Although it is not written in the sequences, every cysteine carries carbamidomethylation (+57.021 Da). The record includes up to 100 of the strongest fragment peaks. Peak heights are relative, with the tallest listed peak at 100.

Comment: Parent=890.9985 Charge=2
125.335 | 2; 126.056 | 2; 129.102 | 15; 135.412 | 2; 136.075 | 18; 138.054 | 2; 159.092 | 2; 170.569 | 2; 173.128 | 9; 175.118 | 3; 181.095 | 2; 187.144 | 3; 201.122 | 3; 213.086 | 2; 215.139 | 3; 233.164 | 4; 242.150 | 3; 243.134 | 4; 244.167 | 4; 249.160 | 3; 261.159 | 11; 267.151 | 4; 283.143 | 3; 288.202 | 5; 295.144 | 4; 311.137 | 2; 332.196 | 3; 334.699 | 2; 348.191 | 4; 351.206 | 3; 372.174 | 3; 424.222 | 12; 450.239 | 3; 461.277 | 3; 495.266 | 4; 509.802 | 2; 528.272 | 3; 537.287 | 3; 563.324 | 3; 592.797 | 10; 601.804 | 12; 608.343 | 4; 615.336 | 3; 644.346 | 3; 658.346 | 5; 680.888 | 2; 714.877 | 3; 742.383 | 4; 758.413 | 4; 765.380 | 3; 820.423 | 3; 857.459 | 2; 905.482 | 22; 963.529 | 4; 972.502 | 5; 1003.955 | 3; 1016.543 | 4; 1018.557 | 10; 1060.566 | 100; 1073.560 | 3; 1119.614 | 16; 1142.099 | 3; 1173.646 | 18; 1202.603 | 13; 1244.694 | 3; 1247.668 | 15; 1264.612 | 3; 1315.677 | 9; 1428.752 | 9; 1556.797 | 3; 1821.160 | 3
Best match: LFYLALPPSVFVDATK
Match probability: 90%
PTMs: none | Matched intensity: 41% | Cleavages seen: 5 of 15 | Protein match: Glucose-6-phosphate 1-dehydrogenase (NEMVEDRAFT_v1g246951, A7SRK6) | Order taken from the database: L1-F2, P7-K16
Marked peaks: y1-H2O (129.102), Y immonium (136.075), a2 (233.164), b2 (261.159), int(YLA) (348.191), b3 (424.222), int(YLAL) (461.277), b5 (608.343), y10 (1060.566), y11 (1173.646), y12 (1244.694)

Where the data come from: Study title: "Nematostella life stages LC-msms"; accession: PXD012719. Source species: Nematostella vectensis. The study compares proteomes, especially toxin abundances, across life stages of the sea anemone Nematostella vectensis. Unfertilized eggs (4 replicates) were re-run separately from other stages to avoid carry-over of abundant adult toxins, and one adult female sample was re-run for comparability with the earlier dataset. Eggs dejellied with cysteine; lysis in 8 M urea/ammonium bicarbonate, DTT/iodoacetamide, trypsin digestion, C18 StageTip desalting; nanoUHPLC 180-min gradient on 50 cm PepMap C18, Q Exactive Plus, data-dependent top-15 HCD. Digest: trypsin. Fragment m/z values are singly charged equivalents where a charge could be assigned, and as recorded otherwise.